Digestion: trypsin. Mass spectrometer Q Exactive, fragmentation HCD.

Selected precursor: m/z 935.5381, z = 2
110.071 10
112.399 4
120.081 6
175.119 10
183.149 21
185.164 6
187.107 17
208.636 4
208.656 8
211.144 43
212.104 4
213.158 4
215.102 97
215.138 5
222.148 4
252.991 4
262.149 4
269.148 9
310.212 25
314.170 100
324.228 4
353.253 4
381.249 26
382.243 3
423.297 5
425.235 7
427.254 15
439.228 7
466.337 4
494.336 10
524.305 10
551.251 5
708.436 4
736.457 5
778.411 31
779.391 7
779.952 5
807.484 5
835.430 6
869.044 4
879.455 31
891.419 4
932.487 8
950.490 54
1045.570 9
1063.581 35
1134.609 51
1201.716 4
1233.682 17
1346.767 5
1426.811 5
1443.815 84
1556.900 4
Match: DVVLPLVAIATPIEYTR [near certain]
Modified residues: none; Formula: C87H144N20O25; Calculated monoisotopic mass: 1869.0612 Da; Precursor mass error: +0.3 ppm; Explained intensity: 85%; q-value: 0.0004; Measured neutral mass: 1869.062 Da
Annotated peaks:
175.119,y1+
183.149,internal LP-CO
185.164,internal VL-CO
187.107,a2+
211.144,internal LP
213.158,internal VL
215.102,b2+
310.212,internal VLP
314.170,b3+
324.228,internal LPL
381.249,internal PLVA
423.297,internal VLPL
427.254,b4+
439.228,y3+
494.336,internal PLVAI
524.305,b5+
736.457,b7+
778.411,y6+
879.455,y7+
932.487,y8-H2O+
950.490,y8+
1045.570,y9-H2O+
1063.581,y9+
1134.609,y10+
1233.682,y11+
1346.767,y12+
1443.815,y13+
1556.900,y14+